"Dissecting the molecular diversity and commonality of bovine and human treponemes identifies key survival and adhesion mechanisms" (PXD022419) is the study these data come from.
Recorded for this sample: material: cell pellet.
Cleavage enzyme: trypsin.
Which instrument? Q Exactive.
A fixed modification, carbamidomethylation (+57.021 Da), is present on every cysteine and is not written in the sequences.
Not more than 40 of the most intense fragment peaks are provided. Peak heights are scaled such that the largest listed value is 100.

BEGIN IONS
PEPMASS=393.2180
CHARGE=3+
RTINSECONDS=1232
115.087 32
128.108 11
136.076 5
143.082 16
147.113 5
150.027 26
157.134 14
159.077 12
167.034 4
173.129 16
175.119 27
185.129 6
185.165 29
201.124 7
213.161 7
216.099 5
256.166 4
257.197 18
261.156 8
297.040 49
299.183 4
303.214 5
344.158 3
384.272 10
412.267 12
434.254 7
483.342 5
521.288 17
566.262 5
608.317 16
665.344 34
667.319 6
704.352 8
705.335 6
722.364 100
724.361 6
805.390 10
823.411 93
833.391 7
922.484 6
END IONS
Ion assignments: y1 175.119 | y2 303.214 | y3 434.254 | y4 521.288 | y5 608.317 | y6 665.344 | y7 722.364 | y8 823.411 | y9 922.484 | b2 143.082 | b3 256.166 | y7-H2O 704.352 | y7-NH3 705.335 | a2 115.087 | int AI-CO 157.134 | int TG 159.077 | int VT-CO 173.129 | int AI 185.129 | int IV-CO 185.165 | int VT 201.124 | int IV 213.161 | int TGG 216.099
Likeliest peptide: AAIVTGGSSMKR (99%)
Elemental formula: C48H88N16O16S
Neutral mass: 1176.632 Da
Order not shown by the fragments: none